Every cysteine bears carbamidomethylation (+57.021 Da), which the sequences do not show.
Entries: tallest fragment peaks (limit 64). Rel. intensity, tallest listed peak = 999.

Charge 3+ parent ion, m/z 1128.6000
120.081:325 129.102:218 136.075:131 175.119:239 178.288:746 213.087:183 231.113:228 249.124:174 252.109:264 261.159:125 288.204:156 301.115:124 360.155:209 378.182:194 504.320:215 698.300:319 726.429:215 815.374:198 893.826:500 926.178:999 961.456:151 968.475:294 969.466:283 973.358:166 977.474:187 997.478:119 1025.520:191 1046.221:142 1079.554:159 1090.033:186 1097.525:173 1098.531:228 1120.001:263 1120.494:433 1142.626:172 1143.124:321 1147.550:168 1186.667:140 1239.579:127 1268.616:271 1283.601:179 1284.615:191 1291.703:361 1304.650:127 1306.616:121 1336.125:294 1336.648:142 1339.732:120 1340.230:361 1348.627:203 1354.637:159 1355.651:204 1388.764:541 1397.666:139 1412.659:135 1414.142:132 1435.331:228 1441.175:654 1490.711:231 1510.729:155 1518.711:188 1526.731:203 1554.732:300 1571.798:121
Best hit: FTFPDPPPLSPPVLGLHGVTFGYEGQ(deam)KPLFK
Match confidence: 50%
Runners-up: none
Observed mass: 3382.778 Da
Peaks accounted for: {"immonium F": 120.081, "y1-H2O": 129.102, "immonium Y": 136.075, "b2-H2O": 231.113, "b2": 249.124, "b3-H2O": 378.182, "y4": 504.320, "y21 2+": 1143.124, "y24 2+": 1291.703, "y25 2+": 1340.230, "y26 2+": 1388.764, "y14": 1571.798}

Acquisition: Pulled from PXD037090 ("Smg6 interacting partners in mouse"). Sample species: Mus musculus. Experimental condition: material: chromatoid body from testis; genotype: Smg6 germ-cell conditional knockout (Ngn3-Cre); extract: DDX4 immunoprecipitation (chromatoid body isolation). The digesting enzyme was trypsin. For these measurements the instrument was LTQ Orbitrap Elite and fragmentation was done by HCD.